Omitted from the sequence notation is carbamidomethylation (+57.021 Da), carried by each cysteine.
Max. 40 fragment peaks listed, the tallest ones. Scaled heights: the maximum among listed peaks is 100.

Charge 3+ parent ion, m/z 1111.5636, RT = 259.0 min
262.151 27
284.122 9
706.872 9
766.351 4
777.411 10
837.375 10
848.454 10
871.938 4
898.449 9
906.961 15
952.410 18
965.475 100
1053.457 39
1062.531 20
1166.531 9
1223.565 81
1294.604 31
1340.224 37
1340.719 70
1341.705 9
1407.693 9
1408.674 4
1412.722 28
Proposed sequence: (-17.03)-QLGGQLRDNPPPGVSLEAILAGLTDAFNGADSR (0.90)
Mods: cyclisation to pyroglutamate on the N-terminus
Precursor mass error: -3.2 ppm
Explained intensity: 73%
Backbone bonds with an ion: 13 of 32
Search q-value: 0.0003
Source protein: Peptidyl-prolyl cis-trans isomerase (fklB-I, Q88Q14)
Protein positions: 20-52
Species: Pseudomonas putida
Identified fragments:
262.151 27 y2
284.122 9 n/a
706.872 9 b14++
766.351 4 y7
777.411 10 n/a
837.375 10 y8
848.454 10 n/a
871.938 4 n/a
898.449 9 b18-NH3++
906.961 15 b18++
952.410 18 y9
965.475 100 b9
1053.457 39 y10
1062.531 20 b10
1166.531 9 y11
1223.565 81 y12
1294.604 31 y13
1340.224 37 n/a
1340.719 70 n/a
1341.705 9 n/a
1407.693 9 y14
1408.674 4 n/a
1412.722 28 b14

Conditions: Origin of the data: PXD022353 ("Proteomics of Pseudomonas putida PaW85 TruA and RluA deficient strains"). Organism: Pseudomonas putida KT2440. Sample conditions: strain: PaW85 (KT2440 isogenic); material: whole cells; genotype: truA deletion; medium: M9 glucose + casamino acids; time: mid-log phase. The enzyme used for digestion was trypsin. Acquisition instrument: LTQ Orbitrap XL.